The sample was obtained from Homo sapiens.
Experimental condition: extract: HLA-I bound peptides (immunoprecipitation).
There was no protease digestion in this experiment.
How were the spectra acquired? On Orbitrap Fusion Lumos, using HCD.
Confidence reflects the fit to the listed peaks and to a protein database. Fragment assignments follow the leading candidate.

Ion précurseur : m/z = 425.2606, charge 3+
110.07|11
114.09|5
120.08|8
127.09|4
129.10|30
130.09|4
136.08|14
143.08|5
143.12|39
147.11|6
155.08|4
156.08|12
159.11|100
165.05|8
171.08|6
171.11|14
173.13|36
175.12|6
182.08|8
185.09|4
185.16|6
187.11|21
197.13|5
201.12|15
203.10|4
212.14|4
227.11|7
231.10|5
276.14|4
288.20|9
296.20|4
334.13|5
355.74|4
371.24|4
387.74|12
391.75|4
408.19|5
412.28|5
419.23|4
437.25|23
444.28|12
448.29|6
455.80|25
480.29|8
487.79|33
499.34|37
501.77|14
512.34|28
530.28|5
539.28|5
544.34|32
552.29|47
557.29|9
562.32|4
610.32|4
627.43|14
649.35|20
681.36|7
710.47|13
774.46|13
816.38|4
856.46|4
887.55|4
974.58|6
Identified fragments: 147.11 (y1) | 499.34 (y4) | 627.43 (y5) | 774.46 (y6) | 387.74 (y6++) | 887.55 (y7) | 444.28 (y7++) | 974.58 (y8) | 487.79 (y8++) | 544.34 (y9++) | 187.11 (b2) | 129.10 (y1-H2O) | 130.09 (y1-NH3) | 710.47 (y6-CH4SO) | 355.74 (y6-CH4SO++) | 412.28 (y7-CH4SO++) | 455.80 (y8-CH4SO++) | 512.34 (y9-CH4SO++) | 159.11 (a2)
Leading candidate: SVISIM[Oxidation]KPVRK
Estimated confidence: 99%
Alternative assignments: none close
Modified residues: oxidation on M6
Formula: C56H104N16O15S
Calculated mass: 1272.7588 Da
Precursor error: +0.9 ppm
Protein match: E3 ubiquitin-protein ligase UBR4 (UBR4, Q5T4S7)
Residues: 2261-2271
Organism: Homo sapiens
Order taken from the database: S1-V2, P8-R10